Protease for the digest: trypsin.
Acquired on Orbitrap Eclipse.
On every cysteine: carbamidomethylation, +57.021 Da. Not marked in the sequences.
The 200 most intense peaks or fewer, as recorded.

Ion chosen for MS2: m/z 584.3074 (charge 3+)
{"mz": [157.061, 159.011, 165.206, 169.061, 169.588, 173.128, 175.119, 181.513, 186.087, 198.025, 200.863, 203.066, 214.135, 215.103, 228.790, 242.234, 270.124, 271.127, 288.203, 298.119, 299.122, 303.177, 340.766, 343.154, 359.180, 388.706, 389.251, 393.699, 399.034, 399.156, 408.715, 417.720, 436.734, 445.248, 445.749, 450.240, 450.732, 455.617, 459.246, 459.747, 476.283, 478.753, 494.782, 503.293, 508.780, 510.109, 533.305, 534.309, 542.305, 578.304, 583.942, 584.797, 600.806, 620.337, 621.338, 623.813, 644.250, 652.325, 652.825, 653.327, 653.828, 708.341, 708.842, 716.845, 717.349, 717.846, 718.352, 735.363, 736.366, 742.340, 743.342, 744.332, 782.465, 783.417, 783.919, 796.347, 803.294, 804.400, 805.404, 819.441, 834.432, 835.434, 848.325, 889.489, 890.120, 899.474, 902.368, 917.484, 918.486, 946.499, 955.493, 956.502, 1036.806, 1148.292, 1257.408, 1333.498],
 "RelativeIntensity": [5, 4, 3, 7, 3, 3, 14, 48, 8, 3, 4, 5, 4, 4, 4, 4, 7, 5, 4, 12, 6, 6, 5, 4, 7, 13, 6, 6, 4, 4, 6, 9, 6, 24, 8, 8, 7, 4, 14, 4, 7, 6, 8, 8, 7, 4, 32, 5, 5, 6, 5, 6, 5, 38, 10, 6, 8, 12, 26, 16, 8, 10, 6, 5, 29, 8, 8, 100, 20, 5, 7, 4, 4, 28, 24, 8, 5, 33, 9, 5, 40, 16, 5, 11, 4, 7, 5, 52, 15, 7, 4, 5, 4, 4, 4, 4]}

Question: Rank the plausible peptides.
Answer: GQTVRDFIVDSGSTIR (confidence 99%)

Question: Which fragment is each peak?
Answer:
b2-17 169.061
y1 175.119
b2 186.087
internal DS 203.066
internal VD 215.103
y2 288.203
y7-18(2+) 359.180
y3 389.251
b7-18(2+) 393.699
y8-18(2+) 408.715
y8(2+) 417.720
b8-18(2+) 450.240
b8-17(2+) 450.732
b8(2+) 459.246
b8(2+)+i 459.747
y4 476.283
b9(2+) 508.780
y5 533.305
y5+i 534.309
b5 542.305
prec-18(3+) 578.304
b11-18(2+) 600.806
y6 620.337
y6+i 621.338
y7-18 717.349
y7-18+i 718.352
y7 735.363
y7+i 736.366
y14(2+) 783.417
y14(2+)+i 783.919
b7 804.400
b7+i 805.404
y8 834.432
y8+i 835.434
a8 889.489
b8-18 899.474
b8 917.484
b8+i 918.486